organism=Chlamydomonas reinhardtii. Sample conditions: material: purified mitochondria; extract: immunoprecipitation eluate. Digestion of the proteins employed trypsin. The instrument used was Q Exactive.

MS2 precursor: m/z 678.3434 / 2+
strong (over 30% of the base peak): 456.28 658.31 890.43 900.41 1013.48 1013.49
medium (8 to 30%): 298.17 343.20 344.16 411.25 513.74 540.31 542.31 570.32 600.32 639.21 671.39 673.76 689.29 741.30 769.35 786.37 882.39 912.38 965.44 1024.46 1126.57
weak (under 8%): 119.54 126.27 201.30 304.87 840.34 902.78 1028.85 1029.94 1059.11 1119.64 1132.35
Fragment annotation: 658.31 = y5, 786.37 = y6 +Q, 900.41 = y7 +N, 1013.49 = y8 +I, 1126.57 = y9 +L, 343.20 = b4, 456.28 = b5 +I, 570.32 = b6 +N, 769.35 = y6-NH3, 882.39 = y7-H2O
Suggested sequence: SAALINQSC[Carbamidomethyl]HVR
ID confidence: 99%
Mods: carbamidomethylation on C9 | Formula: C55H94N20O18S | Calculated monoisotopic mass: 1354.6776 Da | Error: -3.9 ppm | Intensity explained: 42% | Protein: Large ribosomal subunit protein uL6 alpha-beta domain-containing protein (CHLRE_12g494050v5, A8JDP4) | Position in protein: 158-169 | Order taken from the database: S1-A3, S8-R12